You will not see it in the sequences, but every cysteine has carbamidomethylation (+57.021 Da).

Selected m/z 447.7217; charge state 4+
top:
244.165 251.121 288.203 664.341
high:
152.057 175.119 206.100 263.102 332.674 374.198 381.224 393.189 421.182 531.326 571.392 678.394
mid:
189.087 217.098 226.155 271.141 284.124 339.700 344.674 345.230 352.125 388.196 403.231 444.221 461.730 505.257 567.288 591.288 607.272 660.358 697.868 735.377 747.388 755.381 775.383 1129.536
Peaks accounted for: 226.16 y(2)-H2O, 244.17 y(2), 251.12 a(2), 284.12 int PAD, 332.67 y(6)²⁺, 381.22 y(3), 421.18 int PADH, 444.22 int DATR, 567.29 y(5), 664.34 y(6), 697.87 y(13)²⁺, 735.38 y(7), 755.38 y(14)²⁺
Possible peptides:
* MFDATRPPHAPADHPK [fairly confident]
Modifications: none
Elemental formula: C79H118N24O22S
Monoisotopic mass: 1786.8573 Da
Intensity explained: 43%
Cleavages seen: 7 of 15
From protein: Ferrochelatase (hemH, A0A850LM62)
Organism: Ruegeria pomeroyi
Stretches of unproven order: M1-F2, A4-H9, A12-D13, P15-K16

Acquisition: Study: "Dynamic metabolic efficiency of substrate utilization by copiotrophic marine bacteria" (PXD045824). The study covers Alteromonas macleodii and Ruegeria pomeroyi DSS-3. The sample: strain: DSS-3; material: cells; medium: glucose + acetate. The proteins had been digested by trypsin. The measurements were made on Orbitrap Fusion.